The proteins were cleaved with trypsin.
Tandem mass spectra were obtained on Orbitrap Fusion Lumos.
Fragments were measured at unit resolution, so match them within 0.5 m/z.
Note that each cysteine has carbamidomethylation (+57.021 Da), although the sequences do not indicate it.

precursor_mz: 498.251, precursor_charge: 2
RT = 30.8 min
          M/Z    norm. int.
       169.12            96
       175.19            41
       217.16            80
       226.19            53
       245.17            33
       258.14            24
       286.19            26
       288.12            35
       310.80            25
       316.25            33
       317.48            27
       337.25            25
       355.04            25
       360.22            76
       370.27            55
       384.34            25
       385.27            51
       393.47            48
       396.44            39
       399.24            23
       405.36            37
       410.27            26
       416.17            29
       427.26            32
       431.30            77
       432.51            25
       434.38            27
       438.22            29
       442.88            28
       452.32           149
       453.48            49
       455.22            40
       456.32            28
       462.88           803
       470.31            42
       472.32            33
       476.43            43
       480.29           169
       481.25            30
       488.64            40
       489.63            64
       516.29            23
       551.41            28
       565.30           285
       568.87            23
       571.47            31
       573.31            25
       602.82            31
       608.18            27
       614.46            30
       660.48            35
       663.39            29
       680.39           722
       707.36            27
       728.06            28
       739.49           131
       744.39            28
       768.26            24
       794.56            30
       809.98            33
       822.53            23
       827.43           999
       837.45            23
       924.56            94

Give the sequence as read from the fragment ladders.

Neutral mass 994.487 Da (precursor m/z 498.251, 2+).

From a start of water plus a proton (19.018), the y ions read from the C-terminal end:
y1 175.19: +156.17 = R
y3 452.32: +277.13 = a gap that fits N + Y (order open)
y4 565.30: +112.98 = L/I
y5 680.39: +115.09 = D
y6 827.43: +147.04 = F
y7 924.56: +97.13 = P
Delta mass, final y ion to intact peptide (MH+): 70.93 = A

b ions: N-terminus first, starting mass one proton (1.007):
b2 169.12: +168.11 = a gap that fits A + P (order open)
b3 316.25: +147.13 = F
b4 431.30: +115.05 = D
b6 707.36: +276.06 = a gap that fits E + F, or E + M(+15.99), or L/I + Y (order open)
The last b ion falls 270.12 short of MH+ minus water, which corresponds to a gap that fits N + R (order open)

The complement of y 452.32 lies 163.18 from b 707.36: Y
The complement of y 175.19 lies 113.95 from b 707.36: N

Matched peptide: APFDLYNR. Calculated mass: 994.487 Da. Telling L from I takes more than these masses.

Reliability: confident
Fragment matches: 175.19 is y1 +R, 452.32 is y3 +YN, 565.30 is y4 +L, 680.39 is y5 +D, 827.43 is y6 +F, 924.56 is y7 +P, 462.88 is y7++, 169.12 is b2 +AP, 316.25 is b3 +F, 431.30 is b4 +D, 707.36 is b6 +LY, 663.39 is y5-NH3, 516.29 is a5, 453.48 is y3 M+1